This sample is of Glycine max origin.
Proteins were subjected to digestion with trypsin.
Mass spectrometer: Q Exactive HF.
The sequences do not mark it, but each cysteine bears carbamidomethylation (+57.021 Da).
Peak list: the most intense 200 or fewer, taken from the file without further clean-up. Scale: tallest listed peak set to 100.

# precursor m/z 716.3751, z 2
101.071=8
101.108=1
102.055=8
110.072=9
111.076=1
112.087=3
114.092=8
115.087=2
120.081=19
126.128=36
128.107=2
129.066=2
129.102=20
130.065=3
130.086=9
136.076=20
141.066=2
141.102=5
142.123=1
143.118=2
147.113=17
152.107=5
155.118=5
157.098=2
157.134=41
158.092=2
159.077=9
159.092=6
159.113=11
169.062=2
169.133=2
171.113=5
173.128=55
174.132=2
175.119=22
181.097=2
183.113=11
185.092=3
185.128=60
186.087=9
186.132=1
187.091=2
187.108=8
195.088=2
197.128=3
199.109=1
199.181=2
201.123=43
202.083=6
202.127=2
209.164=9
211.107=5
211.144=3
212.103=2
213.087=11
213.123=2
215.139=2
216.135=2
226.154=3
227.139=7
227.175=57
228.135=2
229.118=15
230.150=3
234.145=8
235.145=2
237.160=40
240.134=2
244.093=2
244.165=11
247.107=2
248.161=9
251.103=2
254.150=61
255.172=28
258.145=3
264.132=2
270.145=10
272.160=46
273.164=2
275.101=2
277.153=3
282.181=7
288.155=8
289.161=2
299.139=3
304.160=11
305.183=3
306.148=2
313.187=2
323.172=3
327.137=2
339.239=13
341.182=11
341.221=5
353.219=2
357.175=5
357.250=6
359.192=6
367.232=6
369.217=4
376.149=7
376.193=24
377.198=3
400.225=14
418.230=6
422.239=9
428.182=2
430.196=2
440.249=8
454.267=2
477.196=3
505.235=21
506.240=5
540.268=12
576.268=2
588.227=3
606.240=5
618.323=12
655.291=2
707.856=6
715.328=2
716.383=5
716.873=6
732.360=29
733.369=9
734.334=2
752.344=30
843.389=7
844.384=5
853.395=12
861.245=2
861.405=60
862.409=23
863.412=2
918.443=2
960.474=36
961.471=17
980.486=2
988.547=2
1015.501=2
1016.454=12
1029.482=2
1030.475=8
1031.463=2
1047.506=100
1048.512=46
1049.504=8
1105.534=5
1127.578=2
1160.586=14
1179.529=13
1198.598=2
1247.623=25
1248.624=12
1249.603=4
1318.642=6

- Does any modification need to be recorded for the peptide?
  The answer is no.

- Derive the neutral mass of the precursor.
  Take the m/z, subtract 1.00728, multiply what remains by 2, and you get 1430.736 Da.

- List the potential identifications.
  - LASISVENIESNR	0.99

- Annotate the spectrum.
  1047.506 is y9 | 254.150 is b3-18 | 861.405 is y7 | 185.128 is b2 | 173.128 is int(SI-28) | 1048.512 is y9 iso1 | 272.160 is b3 | 201.123 is int(SI) | 157.134 is a2 | 960.474 is y8 | 732.360 is y6 | 1247.623 is y11 | 376.193 is y3 | 862.409 is y7 iso1 | 175.119 is y1 | 505.235 is y4 | 961.471 is y8 iso1 | 229.118 is int(VE) | 1160.586 is y10 | 1248.624 is y11 iso1 | 618.323 is y5 | 244.165 is a3 | 183.113 is int(SI-18) | 159.113 is int(SV-28) | 270.145 is int(SIS-18) | 733.369 is y6 iso1 | 159.077 is int(AS) | 1030.475 is y9-17 | 288.155 is int(SIS) | 187.108 is int(SV) | 102.055 is immonium E | 843.389 is y7-18 | 367.232 is b4-18 | 359.192 is int(ASIS) | 707.856 is parent-17(2+) | 202.083 is int(SN) | 506.240 is y4 iso1 | 211.107 is int(VE-18) | 357.175 is int(ENI) | 377.198 is y3 iso1 | 112.087 is immonium R-17 | 430.196 is int(SVEN) | 863.412 is y7 iso2 | 174.132 is int(SI-28) iso1 | 202.127 is int(SI) iso1 | 228.135 is int(NI) | 158.092 is y1-17 | 244.093 is int(EN) | 454.267 is b5-18 | 273.164 is b3 iso1 | 141.066 is int(AS-18) | 289.161 is int(SIS) iso1 | 186.132 is b2 iso1

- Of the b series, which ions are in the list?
  b2 and b3.

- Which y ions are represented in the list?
  y1, y3, y4, y5, y6, y7, y8, y9, y10 and y11.

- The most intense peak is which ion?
  m/z 1047.506, ion y9, the last 9 residues (SVENIESNR), charge 1+.

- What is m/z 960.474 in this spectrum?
  You are looking at y8 at m/z 960.474, which corresponds to the last 8 residues (VENIESNR), charge 1+.